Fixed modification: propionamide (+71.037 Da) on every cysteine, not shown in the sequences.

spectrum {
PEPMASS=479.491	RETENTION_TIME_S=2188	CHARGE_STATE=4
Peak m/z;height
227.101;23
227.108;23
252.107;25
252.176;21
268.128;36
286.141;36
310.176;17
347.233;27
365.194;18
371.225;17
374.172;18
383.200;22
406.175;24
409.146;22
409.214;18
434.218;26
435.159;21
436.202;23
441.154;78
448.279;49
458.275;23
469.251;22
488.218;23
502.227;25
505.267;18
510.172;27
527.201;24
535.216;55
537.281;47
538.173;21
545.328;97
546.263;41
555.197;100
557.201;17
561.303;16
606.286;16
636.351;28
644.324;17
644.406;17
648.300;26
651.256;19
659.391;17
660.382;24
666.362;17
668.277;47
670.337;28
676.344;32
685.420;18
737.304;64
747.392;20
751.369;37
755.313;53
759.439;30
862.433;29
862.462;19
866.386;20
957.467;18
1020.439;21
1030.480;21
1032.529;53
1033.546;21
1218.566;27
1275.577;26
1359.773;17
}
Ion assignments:
int(PTS-H2O): 268.128
int(PTS): 286.141
y(3): 347.233
int(HNL): 365.194
int(PEF): 374.172
b(3): 441.154
y(4): 448.279
a(4): 527.201
b(4)-NH3: 538.173
y(5): 545.328
b(4): 555.197
b(5)-NH3: 651.256
b(5): 668.277
b(6)-H2O: 737.304
b(6): 755.313
y(15)-NH3++: 862.433
b(7)-NH3: 866.386
y(9): 1032.529
Assignment: CEHNLSKPEFNPTSIK, high
Mods: only the fixed ones
Chemical formula: C83H131N23O27S
Monoisotopic mass: 1913.9305 Da
Share of listed intensity explained: 42%
Species: Homo sapiens
Observed mass: 1913.935 Da
Stretches of unproven order: C1-H3, P8-N11, S14-K16

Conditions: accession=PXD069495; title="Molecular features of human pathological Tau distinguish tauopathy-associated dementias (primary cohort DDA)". The material is from Homo sapiens. The sample: material: cerebral cortex; clinical group: Alzheimer disease; extract: sarkosyl-insoluble fraction. Enzyme: trypsin. Acquisition instrument: timsTOF Pro.